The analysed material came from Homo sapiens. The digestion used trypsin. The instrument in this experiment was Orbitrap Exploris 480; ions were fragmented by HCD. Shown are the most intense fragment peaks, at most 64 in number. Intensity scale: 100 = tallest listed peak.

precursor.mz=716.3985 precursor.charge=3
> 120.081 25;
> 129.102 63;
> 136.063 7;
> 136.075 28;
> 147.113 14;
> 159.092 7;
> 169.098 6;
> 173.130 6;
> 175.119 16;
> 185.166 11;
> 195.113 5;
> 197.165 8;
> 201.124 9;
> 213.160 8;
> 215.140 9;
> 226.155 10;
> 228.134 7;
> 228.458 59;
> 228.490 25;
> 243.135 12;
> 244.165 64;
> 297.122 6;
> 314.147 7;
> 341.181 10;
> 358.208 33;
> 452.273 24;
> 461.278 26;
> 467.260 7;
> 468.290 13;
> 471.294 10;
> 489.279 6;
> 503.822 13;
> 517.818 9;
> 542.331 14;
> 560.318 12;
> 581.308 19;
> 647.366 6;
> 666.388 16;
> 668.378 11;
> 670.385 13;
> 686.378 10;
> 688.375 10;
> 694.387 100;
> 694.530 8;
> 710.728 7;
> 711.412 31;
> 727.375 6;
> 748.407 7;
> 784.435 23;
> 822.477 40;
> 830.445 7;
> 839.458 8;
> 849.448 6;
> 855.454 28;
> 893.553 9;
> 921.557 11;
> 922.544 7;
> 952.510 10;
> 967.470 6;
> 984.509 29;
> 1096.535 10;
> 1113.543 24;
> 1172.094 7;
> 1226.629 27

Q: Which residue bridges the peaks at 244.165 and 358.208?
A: The peaks are 114.043 apart, matching asparagine (N) with residue mass 114.043.

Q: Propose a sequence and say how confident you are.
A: [-17.0265]-QARELIKVLEEANQAINPK
Confidence in the match: 99%

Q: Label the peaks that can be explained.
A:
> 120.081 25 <unknown>;
> 129.102 63 <y1-H2O>;
> 136.063 7 <unknown>;
> 136.075 28 <unknown>;
> 147.113 14 <y1>;
> 159.092 7 <unknown>;
> 169.098 6 <unknown>;
> 173.130 6 <unknown>;
> 175.119 16 <unknown>;
> 185.166 11 <internal VL-CO>;
> 195.113 5 <unknown>;
> 197.165 8 <unknown>;
> 201.124 9 <unknown>;
> 213.160 8 <internal VL>;
> 215.140 9 <internal EL-CO>;
> 226.155 10 <y2-H2O>;
> 228.134 7 <internal IN>;
> 228.458 59 <unknown>;
> 228.490 25 <unknown>;
> 243.135 12 <internal EL>;
> 244.165 64 <y2>;
> 297.122 6 <unknown>;
> 314.147 7 <internal ANQ>;
> 341.181 10 <y3-NH3>;
> 358.208 33 <y3>;
> 452.273 24 <b8-H2O^2>;
> 461.278 26 <b8^2>;
> 467.260 7 <unknown>;
> 468.290 13 <unknown>;
> 471.294 10 <y4>;
> 489.279 6 <unknown>;
> 503.822 13 <unknown>;
> 517.818 9 <b9^2>;
> 542.331 14 <y5>;
> 560.318 12 <unknown>;
> 581.308 19 <b5>;
> 647.366 6 <unknown>;
> 666.388 16 <a6>;
> 668.378 11 <unknown>;
> 670.385 13 <y6>;
> 686.378 10 <unknown>;
> 688.375 10 <unknown>;
> 694.387 100 <b6>;
> 694.530 8 <unknown>;
> 710.728 7 <p-NH3^3>;
> 711.412 31 <unknown>;
> 727.375 6 <unknown>;
> 748.407 7 <unknown>;
> 784.435 23 <y7>;
> 822.477 40 <b7>;
> 830.445 7 <b15-NH3^2>;
> 839.458 8 <unknown>;
> 849.448 6 <unknown>;
> 855.454 28 <y8>;
> 893.553 9 <a8>;
> 921.557 11 <b8>;
> 922.544 7 <unknown>;
> 952.510 10 <b17^2>;
> 967.470 6 <y9-NH3>;
> 984.509 29 <y9>;
> 1096.535 10 <y10-NH3>;
> 1113.543 24 <y10>;
> 1172.094 7 <unknown>;
> 1226.629 27 <y11>

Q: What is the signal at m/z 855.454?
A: m/z 855.454 represents y8, namely the last 8 residues (ANQAINPK), charge 1+.

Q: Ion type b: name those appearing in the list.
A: b5, b6, b7, b8, b9 and b17.